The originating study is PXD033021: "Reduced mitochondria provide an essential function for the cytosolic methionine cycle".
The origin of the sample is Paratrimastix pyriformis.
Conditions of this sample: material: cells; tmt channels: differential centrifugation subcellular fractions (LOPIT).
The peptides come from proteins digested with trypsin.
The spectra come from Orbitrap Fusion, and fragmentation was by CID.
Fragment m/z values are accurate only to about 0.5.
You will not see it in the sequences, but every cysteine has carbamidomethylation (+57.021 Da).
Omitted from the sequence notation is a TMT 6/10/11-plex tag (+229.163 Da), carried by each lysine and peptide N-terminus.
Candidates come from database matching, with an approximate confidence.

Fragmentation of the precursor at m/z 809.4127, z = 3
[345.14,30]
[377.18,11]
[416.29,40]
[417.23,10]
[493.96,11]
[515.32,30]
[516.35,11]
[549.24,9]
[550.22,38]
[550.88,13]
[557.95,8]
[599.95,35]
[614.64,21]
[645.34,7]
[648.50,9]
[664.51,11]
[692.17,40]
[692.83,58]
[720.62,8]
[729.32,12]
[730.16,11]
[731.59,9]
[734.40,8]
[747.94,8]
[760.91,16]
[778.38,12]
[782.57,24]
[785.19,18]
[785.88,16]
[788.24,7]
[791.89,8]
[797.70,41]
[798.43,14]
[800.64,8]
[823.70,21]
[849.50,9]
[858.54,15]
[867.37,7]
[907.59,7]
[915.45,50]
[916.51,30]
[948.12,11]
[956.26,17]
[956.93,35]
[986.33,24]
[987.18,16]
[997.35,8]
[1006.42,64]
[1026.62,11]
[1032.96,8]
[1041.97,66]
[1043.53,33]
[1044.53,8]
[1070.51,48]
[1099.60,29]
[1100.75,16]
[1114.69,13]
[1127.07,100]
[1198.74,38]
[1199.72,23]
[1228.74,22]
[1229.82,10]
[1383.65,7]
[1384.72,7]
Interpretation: M(ox)PYGEYLVNAQGEDVVAGIR
Est. probability: 99%
Other candidates: none close
Mods: oxidation on M1
Monoisotopic mass: 2425.2151 Da
Error: +0.5 ppm
Explained intensity: 64%
Backbone bonds with an ion: 14 of 19
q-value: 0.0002
Protein's organism: Paratrimastix pyriformis
Residues whose order the peaks leave open: P2-G4, E5-Y6, D14-V15, I19-R20
Peak assignments: y3 at 345.14; y4 at 416.29; y5 at 515.32; y7 at 729.32; y8 at 858.54; y9 at 915.45; y10 at 1043.53; y11 at 1114.69; y11^2+ at 557.95; y12 at 1228.74; y13^2+ at 664.51; y16^2+ at 867.37; b1 at 377.18; b6 at 986.33; b6^2+ at 493.96; b7 at 1099.60; b8 at 1198.74; b8^2+ at 599.95; b10 at 1383.65; b10^2+ at 692.83; b12^2+ at 785.19; b13^2+ at 849.50; b15^2+ at 956.93; b16^2+ at 1006.42; b17^2+ at 1041.97; b18^2+ at 1070.51; y6 or y12^2+ at 614.64; y4 13C at 417.23; y5 13C at 516.35; y9 13C at 916.51; b6 13C at 987.18; y10 13C at 1044.53; b7 13C at 1100.75; b8 13C at 1199.72; y12 13C at 1229.82